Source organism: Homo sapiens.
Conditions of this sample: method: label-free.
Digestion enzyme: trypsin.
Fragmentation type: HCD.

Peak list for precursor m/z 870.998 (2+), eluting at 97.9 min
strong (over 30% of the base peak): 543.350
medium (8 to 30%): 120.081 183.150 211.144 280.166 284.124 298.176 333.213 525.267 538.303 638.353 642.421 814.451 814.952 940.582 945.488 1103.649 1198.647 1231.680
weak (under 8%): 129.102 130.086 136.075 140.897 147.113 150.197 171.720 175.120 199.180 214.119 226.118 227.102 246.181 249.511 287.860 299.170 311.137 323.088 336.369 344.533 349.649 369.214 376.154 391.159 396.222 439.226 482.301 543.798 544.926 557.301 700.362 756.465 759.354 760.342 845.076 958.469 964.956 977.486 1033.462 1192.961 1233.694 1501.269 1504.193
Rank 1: LPQGLQ(deam)YALNVPISVK, 90% or LPQ(deam)GLQYALNVPISVK, 10%
These differ only in where the modification sits.
Mods: deamidation on Q6 | Explained intensity: 59% | Backbone bonds with an ion: 11 of 15 | Protein match: Zinc finger protein 148 (ZNF148, Q9UQR1) | Measured neutral mass: 1739.981 Da | Order not fixed by the main ion series: Q3-G4, L5-Q6, A8-L9, P12-I13
Labelled peaks (top candidate): y1 at 147.113, y2 at 246.181, y3 at 333.213, y5 at 543.350, y6 at 642.421, y7 at 756.465, y9 at 940.582, y10 at 1103.649, y15²⁺ at 814.451, b2 at 211.144, b4 at 396.222, b6 at 638.353, b11 at 1198.647, y1-H2O at 129.102, y1-NH3 at 130.086, a2 at 183.150, internal NV at 214.119, internal PQ at 226.118, internal PIS-H2O at 280.166, internal PIS at 298.176, internal QGL at 299.170, internal PQGLQ(deam) at 525.267, imm Y at 136.075, y15²⁺ isotope at 814.952